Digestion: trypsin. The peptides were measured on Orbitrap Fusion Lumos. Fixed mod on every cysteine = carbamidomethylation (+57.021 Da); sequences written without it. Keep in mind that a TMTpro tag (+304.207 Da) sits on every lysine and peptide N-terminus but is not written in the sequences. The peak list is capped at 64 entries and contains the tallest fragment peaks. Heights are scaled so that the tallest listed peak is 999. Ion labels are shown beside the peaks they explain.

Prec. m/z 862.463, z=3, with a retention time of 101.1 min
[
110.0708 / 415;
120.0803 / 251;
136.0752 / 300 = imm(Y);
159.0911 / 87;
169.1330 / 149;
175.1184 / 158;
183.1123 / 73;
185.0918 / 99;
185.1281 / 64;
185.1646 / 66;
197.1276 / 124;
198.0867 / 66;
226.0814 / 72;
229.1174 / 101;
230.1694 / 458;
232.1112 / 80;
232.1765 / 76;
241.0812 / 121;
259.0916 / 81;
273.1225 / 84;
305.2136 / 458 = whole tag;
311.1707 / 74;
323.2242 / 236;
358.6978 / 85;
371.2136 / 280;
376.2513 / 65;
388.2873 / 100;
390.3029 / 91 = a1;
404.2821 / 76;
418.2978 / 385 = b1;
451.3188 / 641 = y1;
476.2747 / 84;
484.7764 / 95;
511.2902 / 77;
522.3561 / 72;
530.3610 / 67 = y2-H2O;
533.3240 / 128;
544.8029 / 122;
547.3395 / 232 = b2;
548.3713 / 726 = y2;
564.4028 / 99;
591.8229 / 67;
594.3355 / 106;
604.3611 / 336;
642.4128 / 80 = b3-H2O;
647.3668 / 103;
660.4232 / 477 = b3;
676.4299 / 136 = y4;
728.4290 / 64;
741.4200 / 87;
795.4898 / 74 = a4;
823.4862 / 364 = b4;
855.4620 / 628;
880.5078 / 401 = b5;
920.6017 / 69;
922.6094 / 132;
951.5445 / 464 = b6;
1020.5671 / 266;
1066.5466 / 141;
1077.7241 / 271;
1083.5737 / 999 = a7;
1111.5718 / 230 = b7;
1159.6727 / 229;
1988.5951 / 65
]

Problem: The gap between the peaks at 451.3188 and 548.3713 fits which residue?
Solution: The difference is 97.0525, which corresponds to proline (P), residue mass 97.0528.

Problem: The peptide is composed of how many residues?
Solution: Length: 19 residues.

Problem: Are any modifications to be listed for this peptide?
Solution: No modification to report.

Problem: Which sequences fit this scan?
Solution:
  LELYGACVEEEGALAGAPK | almost certain